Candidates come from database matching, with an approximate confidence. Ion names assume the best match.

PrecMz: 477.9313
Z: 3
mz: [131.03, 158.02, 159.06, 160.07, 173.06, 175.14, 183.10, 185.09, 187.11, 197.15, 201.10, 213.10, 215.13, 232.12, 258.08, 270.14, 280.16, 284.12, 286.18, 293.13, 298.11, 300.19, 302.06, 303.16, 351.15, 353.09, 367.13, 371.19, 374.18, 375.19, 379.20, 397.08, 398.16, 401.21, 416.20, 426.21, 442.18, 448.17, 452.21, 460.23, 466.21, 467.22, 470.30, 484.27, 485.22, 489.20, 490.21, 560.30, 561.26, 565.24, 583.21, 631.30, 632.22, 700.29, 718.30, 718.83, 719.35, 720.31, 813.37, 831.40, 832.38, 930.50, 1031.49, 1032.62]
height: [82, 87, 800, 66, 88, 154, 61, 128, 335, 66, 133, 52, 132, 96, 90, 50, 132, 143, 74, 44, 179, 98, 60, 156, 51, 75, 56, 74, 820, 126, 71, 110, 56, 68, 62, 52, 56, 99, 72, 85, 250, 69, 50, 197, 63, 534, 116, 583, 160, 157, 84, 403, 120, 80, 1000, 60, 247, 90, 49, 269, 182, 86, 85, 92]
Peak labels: 175.14 -> y1, 232.12 -> y2, 303.16 -> y3, 374.18 -> y4, 489.20 -> y5, 560.30 -> y6, 631.30 -> y7, 718.30 -> y8, 831.40 -> y9, 416.20 -> y9^2, 930.50 -> y10, 466.21 -> y10^2, 1031.49 -> y11, 187.11 -> b2, 300.19 -> b3, 401.21 -> b4, 565.24 -> b12^2, 215.13 -> y2-NH3, 286.18 -> y3-NH3, 700.29 -> y8-H2O, 813.37 -> y9-H2O, 484.27 -> b5-H2O, 159.06 -> a2, 375.19 -> y4 13C, 485.22 -> b5-H2O 13C, 490.21 -> y5 13C, 561.26 -> y6 13C, 632.22 -> y7 13C, 832.38 -> y9 13C
First choice: SVITTVISAADAAGR, 99%
Modifications: none
Formula: C60H106N18O22
Calculated mass: 1430.7729 Da
Explained intensity: 71%
Cleavages seen: 13 of 14
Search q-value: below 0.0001
Protein match: Phycobilisome protein (Tery_0996, Q117F0)
Precursor neutral mass: 1430.772 Da

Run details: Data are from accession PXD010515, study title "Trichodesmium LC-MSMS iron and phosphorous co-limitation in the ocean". The sample analysed here came from Trichodesmium erythraeum IMS101. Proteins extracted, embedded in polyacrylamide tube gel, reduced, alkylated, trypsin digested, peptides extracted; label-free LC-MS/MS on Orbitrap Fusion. Sample conditions: strain: IMS101. Proteins were subjected to digestion with trypsin. Acquired on Orbitrap Fusion. Low-resolution MS/MS; allow 0.5 m/z on fragment masses.